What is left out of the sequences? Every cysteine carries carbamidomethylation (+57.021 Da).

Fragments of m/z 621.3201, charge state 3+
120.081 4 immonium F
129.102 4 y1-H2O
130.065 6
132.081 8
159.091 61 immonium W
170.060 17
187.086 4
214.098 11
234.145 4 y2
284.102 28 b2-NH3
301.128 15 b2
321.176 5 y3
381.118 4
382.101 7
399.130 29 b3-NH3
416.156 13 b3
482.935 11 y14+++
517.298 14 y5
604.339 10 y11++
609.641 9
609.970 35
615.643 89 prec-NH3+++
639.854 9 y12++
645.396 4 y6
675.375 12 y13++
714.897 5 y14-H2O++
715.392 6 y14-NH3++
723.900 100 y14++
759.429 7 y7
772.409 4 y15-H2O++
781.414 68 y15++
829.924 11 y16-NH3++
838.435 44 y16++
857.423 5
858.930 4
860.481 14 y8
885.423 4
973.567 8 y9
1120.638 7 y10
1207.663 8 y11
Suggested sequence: WNDPAASFLTNKPVSSK - almost certain
Calculated monoisotopic mass: 1860.9370 Da; Intensity explained: 84%; Bonds covered: 14 of 16; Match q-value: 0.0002; Observed mass: 1860.938 Da

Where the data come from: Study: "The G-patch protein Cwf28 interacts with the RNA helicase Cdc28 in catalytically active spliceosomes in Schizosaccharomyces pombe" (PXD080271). The sample was taken from Schizosaccharomyces pombe. Recorded for this sample: strain: h- cwf28-TAP::KanMX4; genotype: Cwf28 C-terminally TAP-tagged; material: tandem affinity purification eluate from cells; treatment: bait: Cwf28-TAP; medium: YE + 5S, 32 °C; extract: tandem affinity purification, tryptic digest. Enzyme: trypsin. Instrument and fragmentation method: LTQ Orbitrap Elite, HCD.